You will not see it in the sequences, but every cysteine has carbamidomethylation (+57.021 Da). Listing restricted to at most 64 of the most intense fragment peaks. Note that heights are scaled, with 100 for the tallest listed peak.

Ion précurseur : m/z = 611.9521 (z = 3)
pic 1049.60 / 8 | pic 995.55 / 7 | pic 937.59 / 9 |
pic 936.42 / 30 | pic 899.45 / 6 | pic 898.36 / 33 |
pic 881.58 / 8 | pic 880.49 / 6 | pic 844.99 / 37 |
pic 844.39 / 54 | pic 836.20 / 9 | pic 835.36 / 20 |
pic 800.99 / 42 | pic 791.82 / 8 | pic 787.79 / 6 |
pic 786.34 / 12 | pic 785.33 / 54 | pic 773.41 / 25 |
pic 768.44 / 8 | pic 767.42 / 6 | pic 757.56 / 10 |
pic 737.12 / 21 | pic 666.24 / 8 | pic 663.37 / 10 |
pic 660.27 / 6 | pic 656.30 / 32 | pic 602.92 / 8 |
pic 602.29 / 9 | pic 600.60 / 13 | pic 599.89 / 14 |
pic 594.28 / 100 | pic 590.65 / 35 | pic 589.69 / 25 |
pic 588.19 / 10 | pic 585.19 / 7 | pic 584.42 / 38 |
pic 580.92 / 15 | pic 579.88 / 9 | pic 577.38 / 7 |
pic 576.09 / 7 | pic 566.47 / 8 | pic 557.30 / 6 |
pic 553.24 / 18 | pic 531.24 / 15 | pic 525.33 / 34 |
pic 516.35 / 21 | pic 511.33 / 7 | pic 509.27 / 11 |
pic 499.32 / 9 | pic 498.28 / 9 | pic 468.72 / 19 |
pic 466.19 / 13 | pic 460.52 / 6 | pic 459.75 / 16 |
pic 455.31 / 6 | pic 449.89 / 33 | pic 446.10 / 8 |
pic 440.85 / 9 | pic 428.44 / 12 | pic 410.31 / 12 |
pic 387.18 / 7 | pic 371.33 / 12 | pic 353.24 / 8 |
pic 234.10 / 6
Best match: TREGTDLYLEM[Oxidation]M[Oxidation]QSK (confidence 0.99)
Formula: C75H124N20O29S2
Theoretical neutral mass: 1832.8285 Da
Explained intensity: 55%
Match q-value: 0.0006
Organism: Trypanosoma brucei
Neutral mass: 1832.834 Da
Explained peaks:
234.10 → y2
509.27 → y4
656.30 → y5
785.33 → y6
898.36 → y7
449.89 → y7++
531.24 → y8++
588.19 → y9++
660.27 → b6
773.41 → b7
936.42 → b8
468.72 → b8++
1049.60 → b9
525.33 → b9++
589.69 → b10++
663.37 → b11++
737.12 → b12++
800.99 → b13++
844.39 → b14++
767.42 → y6-H2O
880.49 → y7-H2O
440.85 → y7-H2O++
459.75 → b8-H2O++
516.35 → b9-H2O++
580.92 → b10-H2O++
791.82 → b13-H2O++
835.36 → b14-H2O++
786.34 → y6 M+1
899.45 → y7 M+1
937.59 → b8 M+1

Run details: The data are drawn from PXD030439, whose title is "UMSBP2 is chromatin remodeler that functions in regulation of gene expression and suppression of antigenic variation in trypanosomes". Sample from Trypanosoma brucei. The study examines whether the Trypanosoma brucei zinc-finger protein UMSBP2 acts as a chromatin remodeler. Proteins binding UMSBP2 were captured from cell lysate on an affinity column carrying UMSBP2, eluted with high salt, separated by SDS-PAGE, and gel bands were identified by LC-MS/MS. Sample conditions: material: cell lysate; treatment: affinity pull-down with TbUMSBP2 bait; extract: high-salt eluate, SDS-PAGE gel band, tryptic digest. The peptides come from proteins digested with trypsin. The instrument in this experiment was LTQ Orbitrap; ions were fragmented by CID. Fragments were measured at unit resolution, so match them within 0.5 m/z.